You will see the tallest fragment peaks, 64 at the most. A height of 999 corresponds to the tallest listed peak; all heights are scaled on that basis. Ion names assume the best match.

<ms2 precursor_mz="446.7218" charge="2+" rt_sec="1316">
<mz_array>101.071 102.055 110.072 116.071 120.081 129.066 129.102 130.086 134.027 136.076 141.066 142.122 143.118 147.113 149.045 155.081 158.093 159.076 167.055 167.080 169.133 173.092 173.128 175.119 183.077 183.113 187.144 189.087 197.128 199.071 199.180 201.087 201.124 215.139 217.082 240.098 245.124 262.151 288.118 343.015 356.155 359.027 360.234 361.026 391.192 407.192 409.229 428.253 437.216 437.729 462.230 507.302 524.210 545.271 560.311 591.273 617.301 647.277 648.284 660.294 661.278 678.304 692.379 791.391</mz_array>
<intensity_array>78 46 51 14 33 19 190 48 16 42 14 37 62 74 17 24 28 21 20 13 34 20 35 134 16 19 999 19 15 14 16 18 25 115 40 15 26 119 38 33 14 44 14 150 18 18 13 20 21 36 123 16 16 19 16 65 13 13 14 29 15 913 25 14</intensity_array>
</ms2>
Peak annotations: y1 +R at 175.119; y2 +S at 262.151; y3 +E at 391.192; y4 +A at 462.230; y5 +E at 591.273; y6 +S at 678.304; y7 +I at 791.391; b2 +TI at 215.139; y1-NH3 at 158.093; y2-NH3 at 245.124; y6-H2O at 660.294; y6-NH3 at 661.278; b2-H2O at 197.128; a2 at 187.144; int EA-CO at 173.092; int IS-CO at 173.128; int EA-H2O at 183.077; int IS-H2O at 183.113; int SE-CO at 189.087; int SE-H2O at 199.071; int EA at 201.087; int IS at 201.124; int SE at 217.082; int SEA at 288.118; imm(E) at 102.055
Potential peptides:
#1 TISEAESR (very high, 99%)
Modifications: none; Chemical formula: C35H61N11O16; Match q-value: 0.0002; Protein: Golgi apparatus membrane protein TVP23 homolog B (Tvp23b, Q9D8T4); Observed mass: 891.429 Da; Order taken from the database: none

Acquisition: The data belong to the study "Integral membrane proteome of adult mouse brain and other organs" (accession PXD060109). The sample is from Mus musculus. Sample details: genotype: wild type; material: lung; extract: integral membrane fraction (carbonate-extracted); time: adult. enzyme=trypsin.